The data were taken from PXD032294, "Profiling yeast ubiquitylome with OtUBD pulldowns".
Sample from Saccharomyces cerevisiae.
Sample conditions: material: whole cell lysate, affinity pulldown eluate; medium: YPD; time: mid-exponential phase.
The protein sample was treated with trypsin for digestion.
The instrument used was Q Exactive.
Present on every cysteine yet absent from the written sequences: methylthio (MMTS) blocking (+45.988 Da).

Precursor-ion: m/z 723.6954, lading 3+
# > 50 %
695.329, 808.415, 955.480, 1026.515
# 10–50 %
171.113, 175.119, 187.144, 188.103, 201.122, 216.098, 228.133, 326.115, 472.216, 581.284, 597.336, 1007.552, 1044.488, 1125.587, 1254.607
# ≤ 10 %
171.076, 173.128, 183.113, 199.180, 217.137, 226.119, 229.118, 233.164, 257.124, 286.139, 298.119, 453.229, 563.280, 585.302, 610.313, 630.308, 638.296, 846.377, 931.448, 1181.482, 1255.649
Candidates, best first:
1. NTQQLSDKEVAFINQFMR | 99%
Monoisotopic mass: 2168.0684 Da | Bonds covered: 12 of 17 | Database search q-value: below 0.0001 | Taxon: Saccharomyces cerevisiae | Measured neutral mass: 2168.064 Da
Peak labels: 171.113 (internal VA), 173.128 (internal LS-CO), 175.119 (y1), 183.113 (internal LS-H2O), 188.103 (a2), 201.122 (internal LS), 216.098 (b2), 228.133 (internal IN), 229.118 (internal EV), 257.124 (internal QQ), 453.229 (y3), 472.216 (b4), 563.280 (b10-H2O++), 581.284 (y4), 585.302 (b5), 695.329 (y5), 808.415 (y6), 955.480 (y7), 1026.515 (y8), 1044.488 (b9), 1125.587 (y9), 1254.607 (y10)